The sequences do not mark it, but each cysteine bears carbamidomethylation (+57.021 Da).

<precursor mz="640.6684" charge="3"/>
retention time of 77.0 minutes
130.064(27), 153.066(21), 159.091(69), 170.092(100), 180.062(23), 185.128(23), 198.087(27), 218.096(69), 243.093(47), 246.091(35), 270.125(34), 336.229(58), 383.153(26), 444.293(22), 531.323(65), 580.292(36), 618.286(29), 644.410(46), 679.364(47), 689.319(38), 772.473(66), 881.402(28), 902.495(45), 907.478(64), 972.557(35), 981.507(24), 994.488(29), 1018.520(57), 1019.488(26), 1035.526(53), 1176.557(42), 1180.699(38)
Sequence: PLDYEAMQSLQLSIGVR - 90%
Modified residues: none; Theoretical neutral mass: 1918.9822 Da; Precursor error: +0.6 ppm; Matched intensity: 20%; Bonds covered: 6 of 16; Protein: Desmoglein-1 (DSG1, Q02413); Position in protein: 336-352; Protein's organism: Homo sapiens; Stretches of unproven order: P1-E5, M7-L10, I14-R17
Peak identities:
y_4 444.293
y_5 531.323
b_5 618.286
y_6 644.410
b_6 689.319
y_7 772.473

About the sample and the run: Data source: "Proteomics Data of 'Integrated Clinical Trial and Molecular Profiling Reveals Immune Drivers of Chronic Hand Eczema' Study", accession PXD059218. The sample under study is from Homo sapiens. Conditions of this sample: material: skin. Protease used: trypsin. Measured on Orbitrap Exploris 480 (HCD).